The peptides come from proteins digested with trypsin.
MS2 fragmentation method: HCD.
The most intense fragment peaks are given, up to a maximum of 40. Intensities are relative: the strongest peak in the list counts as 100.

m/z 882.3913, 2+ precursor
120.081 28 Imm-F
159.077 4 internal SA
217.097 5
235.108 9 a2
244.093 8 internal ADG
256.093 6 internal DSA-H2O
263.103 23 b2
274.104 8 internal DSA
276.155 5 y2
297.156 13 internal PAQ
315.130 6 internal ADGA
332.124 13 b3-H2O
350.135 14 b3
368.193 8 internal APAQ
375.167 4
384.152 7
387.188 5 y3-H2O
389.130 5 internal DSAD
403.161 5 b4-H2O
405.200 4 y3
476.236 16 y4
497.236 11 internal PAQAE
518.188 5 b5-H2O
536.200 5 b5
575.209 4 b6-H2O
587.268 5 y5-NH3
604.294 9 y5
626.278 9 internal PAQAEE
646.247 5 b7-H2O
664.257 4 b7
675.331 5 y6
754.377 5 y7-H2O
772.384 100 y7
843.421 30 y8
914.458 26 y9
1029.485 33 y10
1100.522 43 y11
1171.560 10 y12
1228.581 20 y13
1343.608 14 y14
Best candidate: FDSADGAADAAPAQAEEK
Estimated probability: 0.99
Modified residues: none
Molecular formula: C73H110N20O31
Calculated mass: 1762.7646 Da
Precursor mass error: +2.0 ppm
Matched intensity: 97%
Bonds covered: 15 of 17
Termini: one end was not made by the enzyme